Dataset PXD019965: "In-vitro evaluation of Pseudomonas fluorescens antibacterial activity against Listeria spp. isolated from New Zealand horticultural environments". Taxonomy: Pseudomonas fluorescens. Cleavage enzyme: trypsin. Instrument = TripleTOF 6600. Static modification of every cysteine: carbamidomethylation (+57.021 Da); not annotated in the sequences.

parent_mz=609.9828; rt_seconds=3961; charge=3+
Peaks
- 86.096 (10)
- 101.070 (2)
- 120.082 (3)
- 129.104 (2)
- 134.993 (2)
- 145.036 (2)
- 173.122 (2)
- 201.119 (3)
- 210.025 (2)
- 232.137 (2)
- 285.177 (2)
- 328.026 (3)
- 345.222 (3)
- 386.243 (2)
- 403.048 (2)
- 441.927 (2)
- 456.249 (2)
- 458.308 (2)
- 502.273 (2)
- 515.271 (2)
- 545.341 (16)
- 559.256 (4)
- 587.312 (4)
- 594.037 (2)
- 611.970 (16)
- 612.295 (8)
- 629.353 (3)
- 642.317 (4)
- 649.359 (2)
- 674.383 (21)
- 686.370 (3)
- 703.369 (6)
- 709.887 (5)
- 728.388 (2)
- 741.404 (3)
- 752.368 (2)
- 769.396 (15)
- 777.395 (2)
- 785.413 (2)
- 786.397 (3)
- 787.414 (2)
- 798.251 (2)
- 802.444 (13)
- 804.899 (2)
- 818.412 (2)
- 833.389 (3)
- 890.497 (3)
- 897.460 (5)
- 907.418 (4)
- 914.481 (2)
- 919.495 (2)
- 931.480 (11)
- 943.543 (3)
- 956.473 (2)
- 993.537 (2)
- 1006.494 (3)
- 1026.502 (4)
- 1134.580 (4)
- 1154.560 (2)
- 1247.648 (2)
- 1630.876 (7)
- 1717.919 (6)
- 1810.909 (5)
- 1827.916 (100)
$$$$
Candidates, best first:
1) WDRTPLQEQESIIGR, probability 70%
2) WDRTPLQEQESILGR, probability 30%
Mass alone cannot separate the I and L versions.
Labelled peaks, taking the likeliest candidate:
y2: 232.137
y3: 345.222
y4: 458.308
y5: 545.341
y6: 674.383
y7: 802.444
y8: 931.480
b4: 559.256
b6: 769.396
b7: 897.460
b8: 1026.502
b9: 1154.560
b10++: 642.317
y7-NH3: 785.413
b6-NH3: 752.368
b14-H2O++: 818.412
a6: 741.404
immonium L/I: 86.096
immonium Q: 101.070